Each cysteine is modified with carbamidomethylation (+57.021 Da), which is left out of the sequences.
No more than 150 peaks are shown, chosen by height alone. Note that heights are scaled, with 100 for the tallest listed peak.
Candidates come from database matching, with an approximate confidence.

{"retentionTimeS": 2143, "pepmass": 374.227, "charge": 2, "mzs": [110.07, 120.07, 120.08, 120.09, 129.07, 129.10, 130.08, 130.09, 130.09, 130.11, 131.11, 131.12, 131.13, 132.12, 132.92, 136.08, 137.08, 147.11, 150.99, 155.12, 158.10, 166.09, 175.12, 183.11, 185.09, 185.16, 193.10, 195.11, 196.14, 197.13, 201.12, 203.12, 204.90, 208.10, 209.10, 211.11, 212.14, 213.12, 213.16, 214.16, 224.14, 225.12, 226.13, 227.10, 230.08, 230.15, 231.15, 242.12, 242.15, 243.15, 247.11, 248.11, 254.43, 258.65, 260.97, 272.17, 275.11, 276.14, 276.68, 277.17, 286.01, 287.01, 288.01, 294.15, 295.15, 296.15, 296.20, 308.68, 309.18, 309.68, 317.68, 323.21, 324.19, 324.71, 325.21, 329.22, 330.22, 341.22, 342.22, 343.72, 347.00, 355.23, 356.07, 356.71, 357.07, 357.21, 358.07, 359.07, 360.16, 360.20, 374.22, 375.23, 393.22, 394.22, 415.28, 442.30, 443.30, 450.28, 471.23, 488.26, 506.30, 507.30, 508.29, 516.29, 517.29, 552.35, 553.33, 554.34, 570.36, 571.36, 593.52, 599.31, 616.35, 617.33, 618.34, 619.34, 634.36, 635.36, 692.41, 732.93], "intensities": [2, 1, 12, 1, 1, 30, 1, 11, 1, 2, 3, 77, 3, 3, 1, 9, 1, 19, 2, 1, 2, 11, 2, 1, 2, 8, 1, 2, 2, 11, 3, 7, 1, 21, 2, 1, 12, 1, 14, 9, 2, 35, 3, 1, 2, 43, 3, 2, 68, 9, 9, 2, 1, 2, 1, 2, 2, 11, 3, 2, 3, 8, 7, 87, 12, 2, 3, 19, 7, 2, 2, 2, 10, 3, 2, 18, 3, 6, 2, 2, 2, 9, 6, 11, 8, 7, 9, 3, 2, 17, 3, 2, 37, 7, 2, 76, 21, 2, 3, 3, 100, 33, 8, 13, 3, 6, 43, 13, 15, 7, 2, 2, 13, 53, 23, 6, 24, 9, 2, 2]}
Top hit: LQLVM(+15.99)K
Reliability: 50%
Next best: IQLVM(+15.99)K, probability 50%
These differ only by I and L, which have the same mass.
Measured neutral mass: 746.439 Da
Annotation under the best match: {"147.11": "y1", "294.15": "y2", "393.22": "y3", "506.30": "y4", "634.36": "y5", "317.68": "y5^2+", "242.15": "b2", "355.23": "b3", "129.10": "y1-18", "130.09": "y1-17", "230.15": "y2-64", "276.14": "y2-18", "329.22": "y3-64", "442.30": "y4-64", "570.36": "y5-64", "617.33": "y5-17", "224.14": "b2-18", "225.12": "b2-17", "214.16": "a2", "342.22": "precursor-64^2+", "185.16": "int LV-28", "213.16": "int LV", "247.11": "int VM(+15.99)", "341.22": "int QLV", "360.20": "int LVM(+15.99)", "488.26": "int QLVM(+15.99)", "226.13": "b2-17 isotope", "231.15": "y2-64 isotope", "243.15": "b2 isotope", "248.11": "int VM(+15.99) isotope", "295.15": "y2 isotope", "330.22": "y3-64 isotope", "394.22": "y3 isotope", "443.30": "y4-64 isotope", "507.30": "y4 isotope", "571.36": "y5-64 isotope", "618.34": "y5-17 isotope", "619.34": "y5-17 2nd isotope", "635.36": "y5 isotope"}

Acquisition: Species of origin: Homo sapiens. The sample was digested using trypsin. The experiment used HCD for fragmentation.